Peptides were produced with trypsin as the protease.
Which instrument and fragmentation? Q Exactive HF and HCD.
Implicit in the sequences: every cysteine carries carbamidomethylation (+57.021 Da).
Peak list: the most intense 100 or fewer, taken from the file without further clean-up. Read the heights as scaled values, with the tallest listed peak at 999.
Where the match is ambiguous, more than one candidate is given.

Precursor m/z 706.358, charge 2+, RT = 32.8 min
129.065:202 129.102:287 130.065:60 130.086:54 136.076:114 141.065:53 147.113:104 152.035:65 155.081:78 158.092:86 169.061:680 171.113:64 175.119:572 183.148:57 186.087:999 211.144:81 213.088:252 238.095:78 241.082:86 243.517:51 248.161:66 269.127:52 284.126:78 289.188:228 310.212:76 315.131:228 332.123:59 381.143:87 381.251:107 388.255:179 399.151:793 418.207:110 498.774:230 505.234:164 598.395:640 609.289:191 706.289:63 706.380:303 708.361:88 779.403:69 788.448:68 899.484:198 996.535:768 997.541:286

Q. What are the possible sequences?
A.
* GQETPGEDPIVAAK (confidence 99%)

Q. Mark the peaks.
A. y1-H2O (129.102) | y1-NH3 (130.086) | y1 (147.113) | internal PG (155.081) | a2 (158.092) | b2-NH3 (169.061) | internal VA (171.113) | internal PI-CO (183.148) | b2 (186.087) | internal PI (211.144) | internal DP (213.088) | internal PGE (284.126) | y3 (289.188) | internal PIV (310.212) | b3 (315.131) | internal PIVA (381.251) | y4 (388.255) | b4-NH3 (399.151) | y10^2+ (498.774) | y6 (598.395) | internal PGEDPI (609.289) | y9 (899.484) | y10 (996.535) | y10 iso1 (997.541)

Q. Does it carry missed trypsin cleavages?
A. No.

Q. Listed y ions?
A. y1, y3, y4, y6, y9 and y10.